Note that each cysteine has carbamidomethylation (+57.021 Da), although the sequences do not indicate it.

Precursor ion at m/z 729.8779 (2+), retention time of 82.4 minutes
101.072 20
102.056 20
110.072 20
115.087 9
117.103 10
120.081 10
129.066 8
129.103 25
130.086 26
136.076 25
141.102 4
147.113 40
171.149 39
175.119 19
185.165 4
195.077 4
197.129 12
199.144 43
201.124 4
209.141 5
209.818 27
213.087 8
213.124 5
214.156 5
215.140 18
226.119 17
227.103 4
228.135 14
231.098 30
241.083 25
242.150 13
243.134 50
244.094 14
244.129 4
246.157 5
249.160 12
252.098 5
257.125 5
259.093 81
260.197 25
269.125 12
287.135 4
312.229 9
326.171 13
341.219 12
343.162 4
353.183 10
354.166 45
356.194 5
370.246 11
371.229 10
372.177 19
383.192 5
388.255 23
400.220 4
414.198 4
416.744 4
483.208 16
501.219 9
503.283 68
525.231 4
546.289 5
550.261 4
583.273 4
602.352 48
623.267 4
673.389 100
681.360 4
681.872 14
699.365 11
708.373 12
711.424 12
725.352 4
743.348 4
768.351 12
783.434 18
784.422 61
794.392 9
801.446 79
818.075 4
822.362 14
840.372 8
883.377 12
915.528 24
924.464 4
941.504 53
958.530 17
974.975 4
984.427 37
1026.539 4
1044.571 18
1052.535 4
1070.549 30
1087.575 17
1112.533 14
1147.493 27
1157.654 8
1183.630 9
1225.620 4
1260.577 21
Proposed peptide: EELER(cit)QAVDQIK 99%
Elemental formula: C61H103N17O24
Calculated mass: 1457.7362 Da
Precursor error: +3.5 ppm
Matched intensity: 62%
Backbone bonds with an ion: 10 of 11
Source protein: Ezrin (EZR, P15311)
Residues: 401-412
Observed mass: 1457.741 Da
Residues the ladder does not order: none
Peak identities: y1 = 147.113; y2 = 260.197; y3 = 388.255; y4 = 503.283; y5 = 602.352; y6 = 673.389; y7 = 801.446; y8 = 958.530; y9 = 1087.575; b2 = 259.093; b3 = 372.177; b4 = 501.219; y1-H2O = 129.103; y1-NH3 = 130.086; y3-H2O = 370.246; y3-NH3 = 371.229; y7-H2O = 783.434; y7-NH3 = 784.422; y8-NH3 = 941.504; y9-NH3 = 1070.549; y10-NH3 = 1183.630; b2-H2O = 241.083; b3-H2O = 354.166; b4-H2O = 483.208; b6-H2O = 768.351; b7-NH3 = 840.372; a1 = 102.056; a2 = 231.098; int(QI-CO) = 214.156; int(EL-CO) = 215.140; int(QI) = 242.150; int(EL) = 243.134; int(DQ) = 244.094; int(ER(cit)-H2O) = 269.125; int(ER(cit)) = 287.135; int(VDQ) = 343.162; int(LER(cit)) = 400.220; int(QAVD) = 414.198; immonium Q = 101.072

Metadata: Sampled organism(s): Homo sapiens. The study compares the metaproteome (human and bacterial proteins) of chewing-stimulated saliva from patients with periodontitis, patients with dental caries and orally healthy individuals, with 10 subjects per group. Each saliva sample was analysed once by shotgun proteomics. Experimental condition: material: stimulated saliva; extract: LysC and trypsin digest; method: nano-LC C18 reversed phase, Q Exactive HF, top12 DDA HCD. The protease used was trypsin. The method of fragmentation was HCD.